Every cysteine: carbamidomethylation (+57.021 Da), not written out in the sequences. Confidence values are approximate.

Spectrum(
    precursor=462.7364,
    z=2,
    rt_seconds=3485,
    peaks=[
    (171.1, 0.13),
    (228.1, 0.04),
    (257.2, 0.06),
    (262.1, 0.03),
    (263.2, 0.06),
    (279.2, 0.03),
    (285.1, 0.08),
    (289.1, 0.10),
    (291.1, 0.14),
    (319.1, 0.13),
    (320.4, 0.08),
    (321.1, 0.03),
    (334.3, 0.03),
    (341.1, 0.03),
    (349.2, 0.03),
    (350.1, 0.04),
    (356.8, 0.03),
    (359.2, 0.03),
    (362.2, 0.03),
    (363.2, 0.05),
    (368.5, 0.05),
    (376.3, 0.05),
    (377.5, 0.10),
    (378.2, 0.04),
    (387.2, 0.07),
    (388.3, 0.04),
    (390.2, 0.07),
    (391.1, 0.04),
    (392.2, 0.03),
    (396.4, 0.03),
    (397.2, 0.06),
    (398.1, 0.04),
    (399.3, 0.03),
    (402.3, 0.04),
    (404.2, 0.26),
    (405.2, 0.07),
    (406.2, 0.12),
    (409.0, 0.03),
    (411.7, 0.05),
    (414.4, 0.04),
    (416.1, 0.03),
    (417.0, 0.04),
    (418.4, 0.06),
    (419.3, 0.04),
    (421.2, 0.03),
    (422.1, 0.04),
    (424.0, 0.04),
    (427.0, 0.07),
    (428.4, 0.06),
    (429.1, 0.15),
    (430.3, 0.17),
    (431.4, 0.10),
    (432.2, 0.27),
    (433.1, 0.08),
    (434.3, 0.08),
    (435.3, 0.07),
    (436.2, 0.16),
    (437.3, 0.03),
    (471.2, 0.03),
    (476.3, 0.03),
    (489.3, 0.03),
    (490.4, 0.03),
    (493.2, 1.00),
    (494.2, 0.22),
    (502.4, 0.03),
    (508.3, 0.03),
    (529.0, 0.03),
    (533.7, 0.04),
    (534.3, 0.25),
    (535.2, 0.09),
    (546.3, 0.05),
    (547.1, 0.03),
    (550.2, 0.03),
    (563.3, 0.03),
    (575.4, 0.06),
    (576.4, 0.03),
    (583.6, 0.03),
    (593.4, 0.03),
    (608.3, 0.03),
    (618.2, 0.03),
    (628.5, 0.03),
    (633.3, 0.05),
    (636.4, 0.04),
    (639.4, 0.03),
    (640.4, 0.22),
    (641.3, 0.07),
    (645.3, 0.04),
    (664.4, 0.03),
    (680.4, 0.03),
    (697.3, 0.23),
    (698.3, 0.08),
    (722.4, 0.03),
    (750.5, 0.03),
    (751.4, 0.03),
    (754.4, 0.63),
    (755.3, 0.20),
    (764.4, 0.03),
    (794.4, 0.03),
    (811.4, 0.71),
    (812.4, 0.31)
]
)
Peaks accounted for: 171.1: b2 | 228.1: b3 | 285.1: b4 | 289.1: y2 | 404.2: a5 | 406.2: y8++ | 432.2: b5 | 433.1: b5 M+1 | 436.2: y3 | 437.3: y3 M+1 | 471.2: b6-H2O | 489.3: b6 | 493.2: y4 | 494.2: y4 M+1 | 640.4: y5 | 641.3: y5 M+1 | 680.4: y6-NH3 | 697.3: y6 | 698.3: y6 M+1 | 754.4: y7 | 755.3: y7 M+1 | 811.4: y8 | 812.4: y8 M+1
Ranked matches:
- IGGGFGFNR (99%)
Modifications: none | Formula: C42H61N13O11 | Theoretical neutral mass: 923.4613 Da | Precursor error: -3.4 ppm | Intensity explained: 56% | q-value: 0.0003 | Protein match: Uncharacterized protein (mhp461, Q600J4) | Measured neutral mass: 923.458 Da

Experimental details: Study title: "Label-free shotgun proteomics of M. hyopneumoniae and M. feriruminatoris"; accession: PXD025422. The study covers Mesomycoplasma hyopneumoniae 232 and Mycoplasma feriruminatoris. Proteins were cut into peptides with trypsin. The spectra come from LTQ Orbitrap Velos, and fragmentation was by CID. The fragment scans are low resolution (about ±0.5 m/z).